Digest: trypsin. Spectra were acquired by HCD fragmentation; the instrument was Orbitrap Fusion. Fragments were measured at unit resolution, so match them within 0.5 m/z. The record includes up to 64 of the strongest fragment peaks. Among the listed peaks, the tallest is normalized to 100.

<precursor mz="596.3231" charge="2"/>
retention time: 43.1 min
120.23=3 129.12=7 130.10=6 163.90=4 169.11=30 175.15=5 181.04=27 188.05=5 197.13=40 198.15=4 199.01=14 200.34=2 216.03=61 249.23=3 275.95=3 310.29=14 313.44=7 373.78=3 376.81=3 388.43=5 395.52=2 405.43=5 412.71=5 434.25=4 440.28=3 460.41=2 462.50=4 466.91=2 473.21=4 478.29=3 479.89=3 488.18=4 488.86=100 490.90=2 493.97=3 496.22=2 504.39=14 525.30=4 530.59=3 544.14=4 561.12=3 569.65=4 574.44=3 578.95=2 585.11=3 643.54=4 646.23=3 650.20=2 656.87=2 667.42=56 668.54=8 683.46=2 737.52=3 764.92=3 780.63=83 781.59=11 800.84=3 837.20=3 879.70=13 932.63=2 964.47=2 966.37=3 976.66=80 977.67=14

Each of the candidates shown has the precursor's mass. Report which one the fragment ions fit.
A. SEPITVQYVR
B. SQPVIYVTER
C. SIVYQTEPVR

Candidate B. Ion matches (b and y): 2 for A, 13 for B and 2 for C.

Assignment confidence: 99%
Assigned peaks: 175.15 y1 | 199.01 b2-17 | 216.03 b2 | 313.44 b3 | 405.43 y3 | 488.86 y8^2 | 504.39 y4 | 525.30 b5 | 667.42 y5 | 668.54 y5 M+1 | 780.63 y6 | 781.59 y6 M+1 | 879.70 y7 | 976.66 y8 | 977.67 y8 M+1